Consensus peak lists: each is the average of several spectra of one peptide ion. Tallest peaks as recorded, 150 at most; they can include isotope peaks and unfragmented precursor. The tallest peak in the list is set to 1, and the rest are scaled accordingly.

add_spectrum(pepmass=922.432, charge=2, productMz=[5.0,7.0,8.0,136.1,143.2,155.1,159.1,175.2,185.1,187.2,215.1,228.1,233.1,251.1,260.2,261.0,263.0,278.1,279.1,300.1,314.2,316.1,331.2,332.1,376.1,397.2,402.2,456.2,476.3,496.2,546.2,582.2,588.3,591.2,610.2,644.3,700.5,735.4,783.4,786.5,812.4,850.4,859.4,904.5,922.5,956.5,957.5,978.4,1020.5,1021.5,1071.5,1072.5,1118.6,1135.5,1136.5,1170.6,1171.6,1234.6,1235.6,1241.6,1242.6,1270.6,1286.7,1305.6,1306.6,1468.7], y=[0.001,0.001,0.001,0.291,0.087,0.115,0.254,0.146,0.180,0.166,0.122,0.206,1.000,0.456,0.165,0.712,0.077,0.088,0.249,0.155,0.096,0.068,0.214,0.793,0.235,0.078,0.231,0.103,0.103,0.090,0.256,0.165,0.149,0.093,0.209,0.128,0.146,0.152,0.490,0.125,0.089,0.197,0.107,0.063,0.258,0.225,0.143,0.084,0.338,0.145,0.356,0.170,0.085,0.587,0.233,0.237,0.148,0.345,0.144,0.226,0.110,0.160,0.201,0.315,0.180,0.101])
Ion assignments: 260.2 = y2 +IK, 331.2 = y3 +A, 402.2 = y4 +A, 588.3 = y5 +W, 735.4 = y6 +M[+15.9949], 850.4 = y7 +D, 1020.5 = y9 +GL, 1135.5 = y10 +D, 1234.6 = y11 +V, 1305.6 = y12 +A, 1468.7 = y13 +Y, 783.4 = y14^2 +P, 279.1 = b2 +DY, 376.1 = b3 +P, 610.2 = b5 +YA, 314.2 = y3-NH3, 1118.6 = y10-NH3, 644.3 = y12-H2O^2, 261.0 = b2-H2O, 251.1 = a2, 582.2 = a5, 136.1 = imm. Y, 159.1 = imm. W, 1021.5 = y9 isotope, 1136.5 = y10 isotope, 1235.6 = y11 isotope, 1306.6 = y12 isotope
Ranking:
#1 DYPYAVDGLDM[+15.9949]WAAIK | 98%
PTMs: oxidation on M11
Chemical formula: C85H122N18O26S
Calculated monoisotopic mass: 1842.8498 Da
Matched intensity: 50%
Bonds covered: 12 of 15
Residues whose order the peaks leave open: D1-Y2, G8-L9, I15-K16

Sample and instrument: Species: Zea mays. Fragmented by HCD. Fragment m/z values are accurate only to about 0.5.